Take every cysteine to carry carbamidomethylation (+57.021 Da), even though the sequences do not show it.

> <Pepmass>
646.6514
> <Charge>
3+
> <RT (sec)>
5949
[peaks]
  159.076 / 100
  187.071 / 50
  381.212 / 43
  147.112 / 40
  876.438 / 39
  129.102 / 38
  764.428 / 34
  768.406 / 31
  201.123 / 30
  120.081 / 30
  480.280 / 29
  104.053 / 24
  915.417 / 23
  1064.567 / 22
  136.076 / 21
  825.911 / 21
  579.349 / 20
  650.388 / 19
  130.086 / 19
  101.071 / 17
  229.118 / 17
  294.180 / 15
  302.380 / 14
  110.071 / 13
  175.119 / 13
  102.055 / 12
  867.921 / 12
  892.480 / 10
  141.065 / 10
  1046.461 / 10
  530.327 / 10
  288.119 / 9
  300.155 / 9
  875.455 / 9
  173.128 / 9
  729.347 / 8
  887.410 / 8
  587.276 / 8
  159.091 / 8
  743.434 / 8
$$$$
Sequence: DATDLRENMQNAVVSFK, 99%
Chemical formula: C81H132N24O29S | Calculated mass: 1936.9313 Da | Explained intensity: 82% | Backbone bonds with an ion: 12 of 16 | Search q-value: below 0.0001 | Neutral mass: 1936.932 Da | Order not shown by the fragments: D1-A2, L5-N8
Assignments: Q immonium (101.071) | E immonium (102.055) | M immonium (104.053) | F immonium (120.081) | y1-18 (129.102) | y1-17 (130.086) | y1 (147.112) | a2 (159.076) | b2 (187.071) | internal-DL-28 (201.123) | internal-DL (229.118) | b3 (288.119) | y2 (294.180) | y3 (381.212) | y4 (480.280) | y5 (579.349) | y6 (650.388) | y7 (764.428) | y13^2+ (768.406) | y14^2+ (825.911) | y15-17^2+ (867.921) | y8-17 (875.455) | y15^2+ (876.438) | b16-18^2+ (887.410) | y8 (892.480) | b8 (915.417) | b9 (1046.461)

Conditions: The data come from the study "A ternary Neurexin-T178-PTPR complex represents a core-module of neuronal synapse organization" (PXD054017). Species in the dataset: Mus musculus and Rattus norvegicus. The proteins had been digested by trypsin. The fragments were produced by HCD.